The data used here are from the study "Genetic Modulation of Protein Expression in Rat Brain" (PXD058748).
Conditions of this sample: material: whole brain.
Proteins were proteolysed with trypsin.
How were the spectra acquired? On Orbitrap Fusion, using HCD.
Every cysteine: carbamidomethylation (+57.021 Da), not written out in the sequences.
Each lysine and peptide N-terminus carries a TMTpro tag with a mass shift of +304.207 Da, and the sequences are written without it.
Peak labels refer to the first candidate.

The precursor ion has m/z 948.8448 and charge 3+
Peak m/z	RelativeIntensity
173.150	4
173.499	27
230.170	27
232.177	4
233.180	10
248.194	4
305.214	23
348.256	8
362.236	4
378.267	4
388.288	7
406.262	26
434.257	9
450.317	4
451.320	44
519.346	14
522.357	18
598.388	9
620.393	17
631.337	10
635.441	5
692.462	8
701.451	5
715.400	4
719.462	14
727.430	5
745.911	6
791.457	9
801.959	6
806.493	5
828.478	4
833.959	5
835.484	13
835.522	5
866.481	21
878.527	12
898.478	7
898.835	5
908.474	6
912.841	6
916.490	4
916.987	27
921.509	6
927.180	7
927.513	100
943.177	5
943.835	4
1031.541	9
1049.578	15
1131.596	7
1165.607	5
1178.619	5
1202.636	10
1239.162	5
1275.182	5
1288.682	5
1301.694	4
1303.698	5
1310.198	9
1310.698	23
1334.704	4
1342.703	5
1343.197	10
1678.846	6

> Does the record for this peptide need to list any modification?
Yes - oxidation on M16.

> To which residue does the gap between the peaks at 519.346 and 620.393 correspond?
Gap of 101.047 observed, consistent with residue mass 101.048 for threonine (T).

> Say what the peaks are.
y1: 451.32
y2: 522.36
y3: 635.44
y4: 692.46
y13++: 833.96
y14++: 898.48
b1: 406.26
b2: 519.35
b3: 620.39
b4: 719.46
b5: 806.49
b7: 1049.58
b8: 1178.62
b10: 1334.70
b11++: 745.91
y13-CH4SO++: 801.96
y14-CH4SO++: 866.48
b4-H2O: 701.45
a1: 378.27
precursor-CH4SO+++: 927.51
precursor-NH3+++: 943.18
cleaved tag: 305.21

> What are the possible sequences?
TITVSQDEGVRPSTTM(+15.99)EGLAK
ID confidence: 0.99

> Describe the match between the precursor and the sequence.
Referenced to the computed m/z of 948.8471, the error is -2.5 ppm.

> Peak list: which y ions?
y1, y2, y3, y4, y13 and y14.

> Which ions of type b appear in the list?
b1, b2, b3, b4, b5, b7, b8, b10 and b11.